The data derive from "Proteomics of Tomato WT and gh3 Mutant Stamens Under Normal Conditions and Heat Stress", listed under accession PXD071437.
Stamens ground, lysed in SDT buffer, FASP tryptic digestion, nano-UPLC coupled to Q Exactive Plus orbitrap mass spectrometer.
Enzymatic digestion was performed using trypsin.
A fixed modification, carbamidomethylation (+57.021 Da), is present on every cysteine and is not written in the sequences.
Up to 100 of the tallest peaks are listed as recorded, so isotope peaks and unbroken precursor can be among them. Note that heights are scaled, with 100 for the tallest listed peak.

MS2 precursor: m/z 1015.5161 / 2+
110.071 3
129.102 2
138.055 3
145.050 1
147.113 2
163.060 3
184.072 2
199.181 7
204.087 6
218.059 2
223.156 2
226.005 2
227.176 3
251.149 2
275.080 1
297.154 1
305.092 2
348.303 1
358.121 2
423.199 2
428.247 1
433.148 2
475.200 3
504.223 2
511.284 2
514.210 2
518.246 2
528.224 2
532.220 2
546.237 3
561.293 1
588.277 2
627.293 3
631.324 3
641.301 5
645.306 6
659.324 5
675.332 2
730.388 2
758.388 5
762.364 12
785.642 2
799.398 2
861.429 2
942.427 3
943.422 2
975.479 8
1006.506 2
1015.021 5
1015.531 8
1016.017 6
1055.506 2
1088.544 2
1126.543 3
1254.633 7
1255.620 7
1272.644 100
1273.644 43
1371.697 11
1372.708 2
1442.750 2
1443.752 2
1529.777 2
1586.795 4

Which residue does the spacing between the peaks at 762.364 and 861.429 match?
Taking the difference yields 99.065, in agreement with valine (V), residue mass 99.068.

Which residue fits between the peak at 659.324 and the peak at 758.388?
The peaks are 99.064 apart, matching valine (V) with residue mass 99.068.

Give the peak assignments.
129.102: y1-H2O; 147.113: y1; 199.181: a2; 218.059: int(GC); 227.176: b2; 275.080: int(GCG); 305.092: int(CGS); 428.247: y4-H2O; 511.284: int(PSLNV); 561.293: y5; 588.277: b6; 631.324: a7; 641.301: b7-H2O; 659.324: b7; 675.332: y6; 730.388: a8; 758.388: b8; 762.364: y7; 861.429: y8; 975.479: y9; 1006.506: prec-H2O++; 1088.544: y10; 1254.633: y12-H2O; 1255.620: y12-NH3; 1272.644: y12; 1273.644: y12 iso1; 1371.697: y13; 1372.708: y13 iso1; 1442.750: y14; 1443.752: y14 iso1; 1529.777: y15; 1586.795: y16

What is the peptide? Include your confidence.
LIGCGSAVPSLNVSNDDLAK, 0.99